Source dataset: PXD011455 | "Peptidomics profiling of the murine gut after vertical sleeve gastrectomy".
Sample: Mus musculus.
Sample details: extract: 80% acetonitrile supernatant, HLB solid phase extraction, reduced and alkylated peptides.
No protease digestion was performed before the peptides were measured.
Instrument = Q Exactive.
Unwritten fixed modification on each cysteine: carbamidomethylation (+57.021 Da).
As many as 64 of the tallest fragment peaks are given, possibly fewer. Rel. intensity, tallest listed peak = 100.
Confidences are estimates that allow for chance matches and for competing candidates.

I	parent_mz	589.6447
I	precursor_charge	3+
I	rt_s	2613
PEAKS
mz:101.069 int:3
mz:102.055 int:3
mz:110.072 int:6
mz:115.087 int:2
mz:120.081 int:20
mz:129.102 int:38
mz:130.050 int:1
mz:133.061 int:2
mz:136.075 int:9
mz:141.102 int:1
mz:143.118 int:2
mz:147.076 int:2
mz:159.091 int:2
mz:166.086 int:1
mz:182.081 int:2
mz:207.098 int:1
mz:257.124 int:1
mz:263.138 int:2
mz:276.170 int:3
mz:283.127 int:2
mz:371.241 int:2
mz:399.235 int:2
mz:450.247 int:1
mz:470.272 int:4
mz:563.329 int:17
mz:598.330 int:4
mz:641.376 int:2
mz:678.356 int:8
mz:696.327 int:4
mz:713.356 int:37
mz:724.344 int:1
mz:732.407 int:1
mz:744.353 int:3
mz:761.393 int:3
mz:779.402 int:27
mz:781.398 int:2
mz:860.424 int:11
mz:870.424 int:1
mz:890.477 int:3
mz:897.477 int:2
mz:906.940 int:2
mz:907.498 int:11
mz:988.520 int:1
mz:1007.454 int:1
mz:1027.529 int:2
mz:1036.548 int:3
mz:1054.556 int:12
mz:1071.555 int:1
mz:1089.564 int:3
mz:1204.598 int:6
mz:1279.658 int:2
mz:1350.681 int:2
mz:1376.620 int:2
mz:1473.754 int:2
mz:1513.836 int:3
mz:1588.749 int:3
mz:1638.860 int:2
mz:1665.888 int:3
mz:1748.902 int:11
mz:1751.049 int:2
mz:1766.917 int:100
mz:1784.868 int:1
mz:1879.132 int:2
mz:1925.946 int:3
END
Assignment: REIAQDFKTDLRFQ
Assignment confidence: 99%
Modified residues: none
Chemical formula: C78H123N23O24
Precursor mass error: +0.6 ppm
Bond coverage: 10 of 13
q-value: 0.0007
Precursor neutral mass: 1765.912 Da
Identified fragments: y1 at 147.076 | y3 at 450.247 | y4 at 563.329 | y5 at 678.356 | y6 at 779.402 | y7 at 907.498 | b3 at 399.235 | b4 at 470.272 | b5 at 598.330 | b6 at 713.356 | b7 at 860.424 | b8 at 988.520 | b9 at 1089.564 | b10 at 1204.598 | y1-NH3 at 130.050 | y6-H2O at 761.393 | y7-NH3 at 890.477 | y8-H2O at 1036.548 | y11-H2O at 1350.681 | b6-NH3 at 696.327 | b9-H2O at 1071.555 | a3 at 371.241 | prec at 1766.917 | int(FK) at 276.170 | Q immonium at 101.069 | E immonium at 102.055 | F immonium at 120.081